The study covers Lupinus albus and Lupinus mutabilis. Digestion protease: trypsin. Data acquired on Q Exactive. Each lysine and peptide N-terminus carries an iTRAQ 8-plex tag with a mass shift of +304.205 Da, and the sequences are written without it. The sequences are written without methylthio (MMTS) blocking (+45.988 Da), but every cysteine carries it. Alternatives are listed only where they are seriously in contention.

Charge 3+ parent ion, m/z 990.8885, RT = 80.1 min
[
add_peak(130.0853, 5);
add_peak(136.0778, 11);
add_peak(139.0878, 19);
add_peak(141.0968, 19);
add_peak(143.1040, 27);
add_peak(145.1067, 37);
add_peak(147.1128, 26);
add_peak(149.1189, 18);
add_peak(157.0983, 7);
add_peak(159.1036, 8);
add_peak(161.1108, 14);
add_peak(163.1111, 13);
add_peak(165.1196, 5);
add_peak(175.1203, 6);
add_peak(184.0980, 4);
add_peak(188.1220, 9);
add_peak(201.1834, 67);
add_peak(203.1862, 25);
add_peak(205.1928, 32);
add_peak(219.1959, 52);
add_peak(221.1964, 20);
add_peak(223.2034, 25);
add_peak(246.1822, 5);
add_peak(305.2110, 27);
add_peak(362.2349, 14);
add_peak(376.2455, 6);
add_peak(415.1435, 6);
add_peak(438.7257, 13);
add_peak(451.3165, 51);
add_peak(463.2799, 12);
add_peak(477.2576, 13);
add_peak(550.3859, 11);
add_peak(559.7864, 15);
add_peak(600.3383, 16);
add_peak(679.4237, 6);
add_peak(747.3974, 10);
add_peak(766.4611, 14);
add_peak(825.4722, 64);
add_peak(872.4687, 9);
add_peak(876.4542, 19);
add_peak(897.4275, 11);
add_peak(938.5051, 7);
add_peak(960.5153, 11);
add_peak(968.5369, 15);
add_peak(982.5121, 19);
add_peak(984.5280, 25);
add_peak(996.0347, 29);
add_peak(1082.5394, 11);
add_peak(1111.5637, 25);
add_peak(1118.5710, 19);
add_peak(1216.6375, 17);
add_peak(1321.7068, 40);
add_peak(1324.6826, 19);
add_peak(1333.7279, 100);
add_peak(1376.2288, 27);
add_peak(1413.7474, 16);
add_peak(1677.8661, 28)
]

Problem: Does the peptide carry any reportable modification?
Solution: None to report.

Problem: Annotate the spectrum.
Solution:
305.2110: tag ion
362.2349: b1
438.7257: b5(2+)
451.3165: y1
463.2799: b2
550.3859: y2
559.7864: b7(2+)
600.3383: b3
679.4237: y3
747.3974: b4
766.4611: y4
825.4722: b9(2+)
876.4542: b5
996.0347: b12(2+)
1118.5710: b7
1321.7068: y9

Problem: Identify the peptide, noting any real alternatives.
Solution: GTHFEIEVKPEDTISEVK (confident, 99%)

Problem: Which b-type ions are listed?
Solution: b1, b2, b3, b4, b5, b7, b9 and b12.

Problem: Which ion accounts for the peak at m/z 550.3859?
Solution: The peak at m/z 550.3859 is assigned to y2, which represents the last 2 residues (VK), charge 1+.

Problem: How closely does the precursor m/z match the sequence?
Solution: The computed m/z is 990.8899; the error is therefore -1.4 ppm.